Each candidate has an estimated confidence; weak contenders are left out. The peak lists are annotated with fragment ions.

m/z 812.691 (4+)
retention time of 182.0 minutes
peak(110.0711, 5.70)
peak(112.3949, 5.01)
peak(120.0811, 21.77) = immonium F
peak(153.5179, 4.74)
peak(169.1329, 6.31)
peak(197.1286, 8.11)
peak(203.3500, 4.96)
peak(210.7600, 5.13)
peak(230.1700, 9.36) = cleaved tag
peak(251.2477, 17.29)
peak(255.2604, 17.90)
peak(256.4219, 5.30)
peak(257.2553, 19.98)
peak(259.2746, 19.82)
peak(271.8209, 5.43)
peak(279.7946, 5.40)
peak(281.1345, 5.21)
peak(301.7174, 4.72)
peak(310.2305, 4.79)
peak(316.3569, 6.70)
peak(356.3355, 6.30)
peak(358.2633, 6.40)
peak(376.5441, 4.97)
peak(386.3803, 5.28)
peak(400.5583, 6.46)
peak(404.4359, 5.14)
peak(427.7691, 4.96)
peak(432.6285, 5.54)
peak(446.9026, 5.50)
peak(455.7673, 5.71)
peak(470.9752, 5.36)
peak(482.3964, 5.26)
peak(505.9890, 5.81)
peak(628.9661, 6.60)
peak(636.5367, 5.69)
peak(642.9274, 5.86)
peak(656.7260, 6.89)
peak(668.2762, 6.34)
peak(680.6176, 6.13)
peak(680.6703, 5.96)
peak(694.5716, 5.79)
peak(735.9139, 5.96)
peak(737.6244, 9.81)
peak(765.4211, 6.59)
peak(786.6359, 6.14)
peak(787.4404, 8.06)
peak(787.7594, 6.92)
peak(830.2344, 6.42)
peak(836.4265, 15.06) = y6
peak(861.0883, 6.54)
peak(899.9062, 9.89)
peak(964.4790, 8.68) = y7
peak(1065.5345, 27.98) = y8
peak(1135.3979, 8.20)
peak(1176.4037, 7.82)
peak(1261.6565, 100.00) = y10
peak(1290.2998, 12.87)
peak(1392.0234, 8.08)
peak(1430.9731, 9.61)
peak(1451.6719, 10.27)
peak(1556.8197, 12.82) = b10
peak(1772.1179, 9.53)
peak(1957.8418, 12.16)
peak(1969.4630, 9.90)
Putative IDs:
  (tmt)-K(tmt)YVTFSGGEELFGLPVTQYQELQR, probability 60%

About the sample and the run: The sample was sourced from Mytilus galloprovincialis. Conditions of this sample: run type: fraction series; material: gills; mixed conditions: control, solvent control (acetone) and TDCPP 10 µg/L at 7 and 28 days; extract: high pH reversed-phase peptide fraction; fraction: fraction 7. Digestion of the proteins employed trypsin. Tandem mass spectra were obtained on LTQ Orbitrap Elite.